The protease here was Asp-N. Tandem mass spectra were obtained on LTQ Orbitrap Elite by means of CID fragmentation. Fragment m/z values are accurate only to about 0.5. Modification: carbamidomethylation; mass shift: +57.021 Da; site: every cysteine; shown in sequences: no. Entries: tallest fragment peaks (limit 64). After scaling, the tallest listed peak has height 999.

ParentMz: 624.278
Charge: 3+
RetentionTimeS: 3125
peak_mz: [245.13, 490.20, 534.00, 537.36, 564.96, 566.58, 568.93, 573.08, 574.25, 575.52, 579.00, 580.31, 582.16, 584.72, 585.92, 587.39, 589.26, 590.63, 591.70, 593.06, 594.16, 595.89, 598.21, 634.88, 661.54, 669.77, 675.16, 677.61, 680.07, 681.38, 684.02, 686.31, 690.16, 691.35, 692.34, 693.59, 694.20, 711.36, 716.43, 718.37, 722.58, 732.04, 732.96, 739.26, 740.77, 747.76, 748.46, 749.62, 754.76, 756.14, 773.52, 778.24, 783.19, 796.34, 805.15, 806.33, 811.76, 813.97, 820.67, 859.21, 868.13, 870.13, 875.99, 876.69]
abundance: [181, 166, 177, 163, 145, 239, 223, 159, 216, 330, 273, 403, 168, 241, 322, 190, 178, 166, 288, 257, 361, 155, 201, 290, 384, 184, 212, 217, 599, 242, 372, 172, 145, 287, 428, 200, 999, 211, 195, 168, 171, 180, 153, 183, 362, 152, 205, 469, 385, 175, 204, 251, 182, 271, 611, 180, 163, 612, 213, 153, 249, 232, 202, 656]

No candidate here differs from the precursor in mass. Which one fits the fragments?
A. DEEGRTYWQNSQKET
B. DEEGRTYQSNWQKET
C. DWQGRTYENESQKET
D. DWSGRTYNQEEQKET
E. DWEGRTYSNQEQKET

It is B, DEEGRTYQSNWQKET.

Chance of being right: 99%
Ions assigned: 691.35 -> y5; 749.62 -> y12^2; 813.97 -> y13^2; 245.13 -> b2; 587.39 -> b5; 490.20 -> b8^2; 534.00 -> b9^2; 684.02 -> b11^2; 747.76 -> b12^2; 876.69 -> b14^2